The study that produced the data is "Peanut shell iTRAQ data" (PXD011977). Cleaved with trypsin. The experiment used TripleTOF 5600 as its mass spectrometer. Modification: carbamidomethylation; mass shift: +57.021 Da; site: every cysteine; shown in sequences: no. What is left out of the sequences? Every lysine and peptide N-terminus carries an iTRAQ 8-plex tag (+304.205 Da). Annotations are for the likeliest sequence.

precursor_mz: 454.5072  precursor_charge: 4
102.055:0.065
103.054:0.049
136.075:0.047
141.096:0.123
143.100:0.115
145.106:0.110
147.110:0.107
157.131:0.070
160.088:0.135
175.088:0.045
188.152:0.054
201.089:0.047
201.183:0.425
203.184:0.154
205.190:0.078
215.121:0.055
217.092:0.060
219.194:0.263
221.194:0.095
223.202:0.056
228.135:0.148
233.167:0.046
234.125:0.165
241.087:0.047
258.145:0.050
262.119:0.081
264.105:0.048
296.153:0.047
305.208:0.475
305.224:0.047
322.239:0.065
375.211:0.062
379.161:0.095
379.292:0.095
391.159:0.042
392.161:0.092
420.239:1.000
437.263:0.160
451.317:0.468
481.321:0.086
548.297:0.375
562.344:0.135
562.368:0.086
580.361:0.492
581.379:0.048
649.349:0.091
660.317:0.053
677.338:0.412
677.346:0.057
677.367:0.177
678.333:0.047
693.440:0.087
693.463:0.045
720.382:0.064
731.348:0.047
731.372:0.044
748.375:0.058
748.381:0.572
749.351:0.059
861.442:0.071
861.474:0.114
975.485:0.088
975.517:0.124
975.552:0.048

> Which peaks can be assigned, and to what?
y1 +K: 451.317
y2 +E: 580.361
y3 +L: 693.440
b1 +D: 420.239
b2 +Q: 548.297
b3 +E: 677.338
b4 +A: 748.375
y2-H2O: 562.344
b3-NH3: 660.317
b4-NH3: 731.348
a3: 649.349
a4: 720.382
imm(E): 102.055

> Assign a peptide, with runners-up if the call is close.
#1 DQEAINFLEK | confident, 99%

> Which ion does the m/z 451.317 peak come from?
The m/z 451.317 peak is y1, meaning the last residue (K), charge 1+.

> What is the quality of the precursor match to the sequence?
Calc. m/z 454.5082, error -2.1 ppm.

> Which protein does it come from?
Proteasome subunit alpha type (Ahy_A01g004655, A0A445ANY1), residues 172 to 181.